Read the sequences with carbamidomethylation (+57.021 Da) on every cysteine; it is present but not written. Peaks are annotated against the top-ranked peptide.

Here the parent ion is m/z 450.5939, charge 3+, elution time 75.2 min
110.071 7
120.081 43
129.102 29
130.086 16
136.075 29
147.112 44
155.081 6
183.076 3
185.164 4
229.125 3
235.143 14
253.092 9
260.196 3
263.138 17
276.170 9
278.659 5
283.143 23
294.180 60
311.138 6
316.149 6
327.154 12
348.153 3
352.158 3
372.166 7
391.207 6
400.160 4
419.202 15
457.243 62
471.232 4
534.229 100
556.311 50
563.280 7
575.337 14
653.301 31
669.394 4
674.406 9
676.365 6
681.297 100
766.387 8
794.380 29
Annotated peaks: y1 +K 147.112 | y2 +I 260.196 | y5 +SDL 575.337 | y6 +V 674.406 | b5 563.280 | b6 +L 676.365 | y1-H2O 129.102 | y1-NH3 130.086 | imm F 120.081
Top candidate: SKFEALVSDLIK
Estimated confidence: 90%
Elemental formula: C62H104N14O19; Calculated monoisotopic mass: 1348.7602 Da; Bond coverage: 5 of 11; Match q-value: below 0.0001; From protein: Heat shock 70 kDa protein cognate 5 (A0A7M7LL53); Position in protein: 354-365; Measured neutral mass: 1348.760 Da; Stretches of unproven order: S1-A5, S8-L10

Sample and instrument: Organism of origin: Nasonia vitripennis. Digest: trypsin. Which instrument? Q Exactive HF.